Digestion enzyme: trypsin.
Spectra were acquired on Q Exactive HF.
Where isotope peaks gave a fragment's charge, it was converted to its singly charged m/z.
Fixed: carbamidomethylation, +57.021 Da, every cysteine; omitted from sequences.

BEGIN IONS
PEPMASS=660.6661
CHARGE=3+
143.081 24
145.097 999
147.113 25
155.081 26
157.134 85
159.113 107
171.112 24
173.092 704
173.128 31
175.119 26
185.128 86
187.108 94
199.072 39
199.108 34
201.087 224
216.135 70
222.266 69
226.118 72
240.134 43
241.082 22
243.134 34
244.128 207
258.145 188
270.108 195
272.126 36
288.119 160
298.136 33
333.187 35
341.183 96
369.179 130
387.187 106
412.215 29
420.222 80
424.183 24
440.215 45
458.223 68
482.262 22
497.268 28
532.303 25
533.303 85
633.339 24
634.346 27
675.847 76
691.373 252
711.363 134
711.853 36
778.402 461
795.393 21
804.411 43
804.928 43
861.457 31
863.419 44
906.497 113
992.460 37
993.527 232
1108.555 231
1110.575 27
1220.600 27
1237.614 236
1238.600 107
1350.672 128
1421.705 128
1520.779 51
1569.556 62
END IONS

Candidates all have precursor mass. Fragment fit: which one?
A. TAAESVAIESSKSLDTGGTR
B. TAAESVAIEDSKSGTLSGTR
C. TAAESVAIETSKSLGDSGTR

B: TAAESVAIEDSKSGTLSGTR. b and y ions that find a matching peak: 12 for A, 20 for B and 13 for C.

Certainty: very high
Fragment matches:
AA internal 143.081
a2 145.097
b2-18 155.081
AI-28 internal 157.134
SV-28 internal 159.113
VA internal 171.112
b2 173.092
y1 175.119
AI internal 185.128
SV internal 187.108
AE internal 201.087
a3 216.135
b3-18 226.118
IE internal 243.134
b3 244.128
y5-18(2+) 258.145
AES-18 internal 270.108
AES internal 288.119
y3 333.187
AESV internal 387.187
y4 420.222
y10(2+) 497.268
y5 533.303
y6 634.346
y13(2+) 675.847
y7 691.373
y14(2+) 711.363
y8 778.402
y16(2+) 804.411
y9 906.497
y10 993.527
y11 1108.555
y12 1237.614
y13 1350.672
y14 1421.705
y15 1520.779